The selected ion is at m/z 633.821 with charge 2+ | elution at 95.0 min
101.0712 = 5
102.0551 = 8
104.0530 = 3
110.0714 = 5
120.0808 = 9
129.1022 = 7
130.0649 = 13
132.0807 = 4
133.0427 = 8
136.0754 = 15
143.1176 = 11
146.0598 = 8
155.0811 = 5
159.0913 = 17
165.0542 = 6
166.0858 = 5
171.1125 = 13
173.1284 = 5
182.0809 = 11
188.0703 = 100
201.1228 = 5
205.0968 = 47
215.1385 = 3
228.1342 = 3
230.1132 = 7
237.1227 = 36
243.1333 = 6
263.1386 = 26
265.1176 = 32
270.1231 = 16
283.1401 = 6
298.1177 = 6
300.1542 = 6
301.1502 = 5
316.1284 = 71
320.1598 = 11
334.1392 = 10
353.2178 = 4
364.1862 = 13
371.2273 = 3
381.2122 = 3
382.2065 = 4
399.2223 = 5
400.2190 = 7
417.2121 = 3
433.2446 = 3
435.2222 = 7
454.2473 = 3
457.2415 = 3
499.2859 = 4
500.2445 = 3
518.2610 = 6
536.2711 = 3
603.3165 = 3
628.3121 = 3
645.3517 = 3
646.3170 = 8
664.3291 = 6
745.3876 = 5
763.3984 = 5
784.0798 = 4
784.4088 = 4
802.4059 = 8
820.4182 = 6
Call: TYVATQVGIEW
Est. probability: 0.99
Alternative assignments: none in contention
Mods: none
Elemental formula: C59H87N13O18
Explained intensity: 60%
Bond coverage: 9 of 10
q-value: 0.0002
Organism: Homo sapiens
Precursor neutral mass: 1265.627 Da
Residues the ladder does not order: T1-Y2
Peak labels:
| m/z | ion |
|---|---|
| 101.0712 | Imm-Q |
| 102.0551 | Imm-E |
| 136.0754 | Imm-Y |
| 143.1176 | int VA-CO |
| 159.0913 | Imm-W |
| 171.1125 | int VA |
| 205.0968 | y1 |
| 215.1385 | int IE-CO |
| 228.1342 | int QV |
| 230.1132 | int TQ |
| 237.1227 | a2 |
| 243.1333 | int IE |
| 263.1386 | int YV |
| 265.1176 | b2 |
| 283.1401 | int ATQ-H2O |
| 300.1542 | int GIE |
| 301.1502 | int ATQ |
| 316.1284 | y2-H2O |
| 334.1392 | y2 |
| 364.1862 | b3 |
| 399.2223 | int VGIE |
| 400.2190 | int VATQ |
| 417.2121 | b4-H2O |
| 435.2222 | b4 |
| 518.2610 | b5-H2O |
| 536.2711 | b5 |
| 603.3165 | y5 |
| 646.3170 | b6-H2O |
| 664.3291 | b6 |
| 745.3876 | b7-H2O |
| 763.3984 | b7 |
| 802.4059 | b8-H2O |
| 820.4182 | b8 |

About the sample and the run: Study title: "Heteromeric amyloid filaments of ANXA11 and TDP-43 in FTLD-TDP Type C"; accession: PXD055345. The sample derives from Homo sapiens. Conditions of this sample: material: prefrontal cortex, sarkosyl-insoluble filament extract; clinical group: FTLD-TDP type C; extract: sarkosyl-insoluble, chymotrypsin digest; fraction: 4. The digesting enzyme was chymotrypsin. Spectra were recorded on Q Exactive Plus using HCD fragmentation.